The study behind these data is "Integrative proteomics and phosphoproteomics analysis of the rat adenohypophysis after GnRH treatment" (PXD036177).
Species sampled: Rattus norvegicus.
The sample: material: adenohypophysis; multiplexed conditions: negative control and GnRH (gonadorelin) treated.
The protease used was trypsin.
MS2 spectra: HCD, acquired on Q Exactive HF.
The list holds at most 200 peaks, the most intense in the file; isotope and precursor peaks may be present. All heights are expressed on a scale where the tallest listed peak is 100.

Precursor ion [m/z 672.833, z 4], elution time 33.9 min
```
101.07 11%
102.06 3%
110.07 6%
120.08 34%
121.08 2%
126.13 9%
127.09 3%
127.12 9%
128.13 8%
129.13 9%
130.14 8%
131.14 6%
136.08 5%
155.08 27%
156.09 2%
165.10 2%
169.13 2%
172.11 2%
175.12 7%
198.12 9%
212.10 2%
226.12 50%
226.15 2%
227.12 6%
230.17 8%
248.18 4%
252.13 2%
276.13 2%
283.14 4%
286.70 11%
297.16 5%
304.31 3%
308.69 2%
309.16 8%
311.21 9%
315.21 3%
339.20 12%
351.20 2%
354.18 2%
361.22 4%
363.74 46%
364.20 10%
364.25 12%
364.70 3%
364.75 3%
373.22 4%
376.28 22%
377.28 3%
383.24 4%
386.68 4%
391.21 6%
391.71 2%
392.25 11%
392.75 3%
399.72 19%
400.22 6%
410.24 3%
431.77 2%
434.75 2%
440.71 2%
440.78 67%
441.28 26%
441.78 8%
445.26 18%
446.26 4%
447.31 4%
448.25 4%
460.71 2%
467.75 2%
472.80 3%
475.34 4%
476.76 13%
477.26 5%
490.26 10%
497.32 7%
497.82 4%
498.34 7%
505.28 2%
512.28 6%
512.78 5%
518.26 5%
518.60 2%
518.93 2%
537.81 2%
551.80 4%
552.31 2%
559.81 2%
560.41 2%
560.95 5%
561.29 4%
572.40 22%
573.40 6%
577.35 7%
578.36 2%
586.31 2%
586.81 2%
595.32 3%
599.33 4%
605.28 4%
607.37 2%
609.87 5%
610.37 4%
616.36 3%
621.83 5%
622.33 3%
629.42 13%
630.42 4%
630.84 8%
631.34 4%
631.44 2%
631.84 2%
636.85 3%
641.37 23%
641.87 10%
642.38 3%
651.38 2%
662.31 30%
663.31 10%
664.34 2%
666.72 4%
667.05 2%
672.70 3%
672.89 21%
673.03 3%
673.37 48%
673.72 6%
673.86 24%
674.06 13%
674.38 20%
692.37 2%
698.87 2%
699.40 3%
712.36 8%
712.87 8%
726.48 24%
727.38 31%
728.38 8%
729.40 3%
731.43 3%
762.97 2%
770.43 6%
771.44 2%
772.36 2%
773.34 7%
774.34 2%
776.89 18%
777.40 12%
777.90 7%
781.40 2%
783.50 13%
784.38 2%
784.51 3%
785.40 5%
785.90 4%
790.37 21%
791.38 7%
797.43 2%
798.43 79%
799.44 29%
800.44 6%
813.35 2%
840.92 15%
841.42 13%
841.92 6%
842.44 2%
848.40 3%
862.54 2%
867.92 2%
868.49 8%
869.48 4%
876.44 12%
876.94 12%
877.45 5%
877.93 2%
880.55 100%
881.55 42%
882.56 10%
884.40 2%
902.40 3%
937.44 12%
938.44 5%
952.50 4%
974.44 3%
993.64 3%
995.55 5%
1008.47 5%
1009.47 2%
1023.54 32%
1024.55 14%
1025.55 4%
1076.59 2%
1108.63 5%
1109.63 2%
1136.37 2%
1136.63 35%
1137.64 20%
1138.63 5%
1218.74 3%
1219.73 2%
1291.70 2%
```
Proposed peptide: (tmt)-SLFPGHPHSAYEQAFQGDESVR
ID confidence: near certain
PTMs: a TMT 6/10/11-plex tag on the N-terminus; Theoretical neutral mass: 2687.2931 Da; Bond coverage: 16 of 21; Organism: Rattus norvegicus; Observed mass: 2687.303 Da; Order not shown by the fragments: S1-F3, P4-G5, P7-H8, S20-V21
Peak annotations: [(175.12, "y_1"), (361.22, "y_3"), (490.26, "y_4"), (605.28, "y_5"), (662.31, "y_6"), (790.37, "y_7"), (937.44, "y_8"), (1008.47, "y_9"), (577.35, "b_3"), (731.43, "b_5"), (868.49, "b_6"), (434.75, "b_6²⁺"), (551.80, "b_8²⁺"), (595.32, "b_9²⁺"), (630.84, "b_10²⁺"), (712.36, "b_11²⁺"), (776.89, "b_12²⁺"), (518.26, "b_12³⁺"), (840.92, "b_13²⁺"), (560.95, "b_13³⁺"), (876.44, "b_14²⁺"), (172.11, "y_3-H2O²⁺"), (772.36, "y_7-H2O"), (773.34, "y_7-NH3"), (386.68, "y_7-H2O²⁺"), (460.71, "y_8-NH3²⁺"), (902.40, "y_16-NH3²⁺"), (586.31, "b_9-H2O²⁺"), (621.83, "b_10-H2O²⁺"), (867.92, "b_14-NH3²⁺"), (101.07, "immonium Q"), (102.06, "immonium E"), (110.07, "immonium H"), (120.08, "immonium F"), (136.08, "immonium Y"), (230.17, "cleaved tag"), (126.13, "tag reporter"), (127.12, "tag reporter"), (128.13, "tag reporter"), (129.13, "tag reporter"), (130.14, "tag reporter"), (131.14, "tag reporter"), (121.08, "immonium F isotope"), (518.60, "b_12³⁺ isotope"), (518.93, "b_12³⁺ 2nd isotope"), (552.31, "b_8²⁺ isotope"), (561.29, "b_13³⁺ isotope"), (586.81, "b_9-H2O²⁺ isotope"), (622.33, "b_10-H2O²⁺ isotope"), (631.34, "b_10²⁺ isotope"), (631.84, "b_10²⁺ 2nd isotope"), (663.31, "y_6 isotope"), (712.87, "b_11²⁺ isotope"), (774.34, "y_7-NH3 isotope"), (777.40, "b_12²⁺ isotope"), (777.90, "b_12²⁺ 2nd isotope"), (791.38, "y_7 isotope"), (841.42, "b_13²⁺ isotope"), (841.92, "b_13²⁺ 2nd isotope"), (876.94, "b_14²⁺ isotope"), (877.45, "b_14²⁺ 2nd isotope"), (938.44, "y_8 isotope"), (1009.47, "y_9 isotope")]
Probable second peptide in the scan: (tmt)-GGTPGQAPGALPGPGPVK(tmt)/3 at m/z 672.73, with y_1 376.28, b_3 445.26, y_2 475.34, y_3 572.40, b_5 599.33, y_4 629.42, y_5 726.48, y_6 783.50, b_7 798.43, y_7 880.55, b_10 1023.54, b_11 1136.63, y_11 1218.74